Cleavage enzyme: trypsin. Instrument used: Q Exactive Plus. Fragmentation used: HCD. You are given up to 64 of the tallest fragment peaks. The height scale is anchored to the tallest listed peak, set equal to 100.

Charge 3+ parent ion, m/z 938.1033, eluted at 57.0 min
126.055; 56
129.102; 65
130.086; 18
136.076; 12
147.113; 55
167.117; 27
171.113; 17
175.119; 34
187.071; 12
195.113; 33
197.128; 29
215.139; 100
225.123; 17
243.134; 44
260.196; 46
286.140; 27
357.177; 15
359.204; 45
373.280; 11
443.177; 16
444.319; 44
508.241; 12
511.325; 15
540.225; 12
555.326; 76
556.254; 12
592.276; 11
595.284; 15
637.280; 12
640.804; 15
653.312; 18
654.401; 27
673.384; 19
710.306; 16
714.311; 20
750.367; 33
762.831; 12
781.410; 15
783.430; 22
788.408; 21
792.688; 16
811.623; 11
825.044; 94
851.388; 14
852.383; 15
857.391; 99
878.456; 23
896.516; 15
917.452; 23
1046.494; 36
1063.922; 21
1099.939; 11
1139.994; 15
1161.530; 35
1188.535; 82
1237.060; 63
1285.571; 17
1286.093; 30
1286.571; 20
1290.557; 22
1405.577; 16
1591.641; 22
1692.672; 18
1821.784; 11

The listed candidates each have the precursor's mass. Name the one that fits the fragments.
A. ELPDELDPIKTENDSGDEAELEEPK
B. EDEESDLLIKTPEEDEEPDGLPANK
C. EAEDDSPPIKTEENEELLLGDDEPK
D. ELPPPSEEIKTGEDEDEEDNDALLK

D, peptide ELPPPSEEIKTGEDEDEEDNDALLK. Per candidate, the matched b and y ions number 4 for A, 2 for B, 2 for C and 18 for D.

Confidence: 0.99
Explained peaks:
147.113 y1+
260.196 y2+
373.280 y3+
444.319 y4+
673.384 y6+
788.408 y7+
917.452 y8+
1046.494 y9+
1161.530 y10+
1290.557 y11+
1405.577 y12+
1591.641 y14+
1139.994 y20++
1188.535 y21++
1237.060 y22++
1285.571 y23++
857.391 y23+++
243.134 b2+
750.367 b7+
129.102 y1-H2O+
130.086 y1-NH3+
637.280 y11-NH3++
225.123 b2-H2O+
215.139 a2+
167.117 internal PP-CO
187.071 internal GE
195.113 internal PP
443.177 internal PSEE
508.241 internal PPPSE
540.225 internal PPSEE
653.312 internal PPSEEI